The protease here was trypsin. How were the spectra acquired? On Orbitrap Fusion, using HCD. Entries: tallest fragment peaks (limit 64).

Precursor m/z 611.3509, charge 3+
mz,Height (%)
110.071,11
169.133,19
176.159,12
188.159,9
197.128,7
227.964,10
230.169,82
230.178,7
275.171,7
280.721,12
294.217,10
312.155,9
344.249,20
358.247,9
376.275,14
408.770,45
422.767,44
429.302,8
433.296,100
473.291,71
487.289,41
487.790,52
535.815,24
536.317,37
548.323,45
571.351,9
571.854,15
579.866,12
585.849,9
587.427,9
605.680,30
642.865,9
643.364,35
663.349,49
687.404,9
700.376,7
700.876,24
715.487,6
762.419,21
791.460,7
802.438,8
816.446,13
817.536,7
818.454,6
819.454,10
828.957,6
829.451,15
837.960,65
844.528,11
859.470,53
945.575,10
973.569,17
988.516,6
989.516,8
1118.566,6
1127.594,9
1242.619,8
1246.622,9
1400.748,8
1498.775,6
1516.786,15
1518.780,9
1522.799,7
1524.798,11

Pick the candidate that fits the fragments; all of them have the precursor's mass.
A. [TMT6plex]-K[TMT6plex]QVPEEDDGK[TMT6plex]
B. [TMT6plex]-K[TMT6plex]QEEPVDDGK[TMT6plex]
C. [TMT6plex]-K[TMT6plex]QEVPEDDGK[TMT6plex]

The answer is B.

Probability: 99%
Annotated peaks:
mz,ion
230.169,intact tag
294.217,b1++
312.155,int PVD
358.247,b2++
376.275,y1+
422.767,b3++
433.296,y2+
487.289,b4++
535.815,b5++
548.323,y3+
587.427,b1+
605.680,precursor-NH3+++
642.865,b7++
663.349,y4+
700.376,b8++
715.487,b2+
762.419,y5+
844.528,b3+
859.470,y6+
945.575,a4+
973.569,b4+
988.516,y7+
989.516,y7+ iso1